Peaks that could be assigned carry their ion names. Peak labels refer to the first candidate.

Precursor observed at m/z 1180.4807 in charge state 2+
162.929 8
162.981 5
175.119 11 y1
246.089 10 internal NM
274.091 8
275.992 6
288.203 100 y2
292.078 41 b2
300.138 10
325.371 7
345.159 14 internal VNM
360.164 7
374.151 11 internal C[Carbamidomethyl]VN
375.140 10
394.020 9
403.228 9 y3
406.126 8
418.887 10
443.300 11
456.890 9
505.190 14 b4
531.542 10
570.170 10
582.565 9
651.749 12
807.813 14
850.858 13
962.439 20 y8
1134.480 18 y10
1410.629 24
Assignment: MC[Carbamidomethyl]VNMEWGAFGDNGC[Carbamidomethyl]LDDIR - 0.80; else MC[Carbamidomethyl]VNMEWGAFGDNGC[Carbamidomethyl]LDDLR - 0.10
Mass alone cannot separate the I and L versions.
Precursor neutral mass: 2358.947 Da

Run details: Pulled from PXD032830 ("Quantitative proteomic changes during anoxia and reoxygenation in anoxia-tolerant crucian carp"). Recorded for this sample: organism: Carassius carassius. Proteolysis was carried out with trypsin. Instrument of acquisition: Q Exactive.